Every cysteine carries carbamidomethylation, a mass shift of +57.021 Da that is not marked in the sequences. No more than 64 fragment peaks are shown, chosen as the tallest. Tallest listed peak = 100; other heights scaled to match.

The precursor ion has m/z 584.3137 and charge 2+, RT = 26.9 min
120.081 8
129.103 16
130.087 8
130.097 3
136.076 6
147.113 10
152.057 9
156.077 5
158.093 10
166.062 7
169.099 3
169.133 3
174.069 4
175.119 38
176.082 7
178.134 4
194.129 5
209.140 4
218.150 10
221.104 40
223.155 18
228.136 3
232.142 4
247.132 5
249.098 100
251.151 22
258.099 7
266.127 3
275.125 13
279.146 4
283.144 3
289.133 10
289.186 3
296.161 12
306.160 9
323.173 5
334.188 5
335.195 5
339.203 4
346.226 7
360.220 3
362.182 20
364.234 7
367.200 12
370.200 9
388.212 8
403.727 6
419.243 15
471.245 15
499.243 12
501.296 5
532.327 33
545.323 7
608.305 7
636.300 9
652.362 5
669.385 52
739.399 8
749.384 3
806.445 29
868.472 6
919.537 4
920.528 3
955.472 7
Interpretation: [-17.0265]-QHIHHLIMR (confident)
PTMs: cyclisation to pyroglutamate on the N-terminus
Calculated monoisotopic mass: 1166.6131 Da
Matched intensity: 70%
Cleavages seen: 7 of 8
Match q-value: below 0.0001
Species: Proteus mirabilis
Order taken from the database: Q1-H2
Fragment ions:
| m/z | ion |
|---|---|
| 175.119 | y(1) |
| 306.160 | y(2) |
| 419.243 | y(3) |
| 532.327 | y(4) |
| 669.385 | y(5) |
| 335.195 | y(5)^2 |
| 806.445 | y(6) |
| 403.727 | y(6)^2 |
| 919.537 | y(7) |
| 249.098 | b(2) |
| 362.182 | b(3) |
| 499.243 | b(4) |
| 636.300 | b(5) |
| 749.384 | b(6) |
| 158.093 | y(1)-17 |
| 289.133 | y(2)-17 |
| 652.362 | y(5)-17 |
| 221.104 | a(2) |
| 334.188 | a(3) |
| 471.245 | a(4) |
| 608.305 | a(5) |
| 223.155 | internal HI-28 |
| 247.132 | internal HH-28 |
| 251.151 | internal HI |
| 275.125 | internal HH |
| 364.234 | internal HLI |
| 388.212 | internal HIH |
| 501.296 | internal IHHL |

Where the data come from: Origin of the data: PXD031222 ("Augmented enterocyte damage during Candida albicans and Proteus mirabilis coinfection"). The study's record names Candida albicans and Proteus mirabilis HI4320. Sample details: strain: HI4320; medium: KBM cell culture medium; treatment: none (unconditioned medium); time: 5 h. The proteins underwent trypsin digestion. The measurements were made on Q Exactive HF.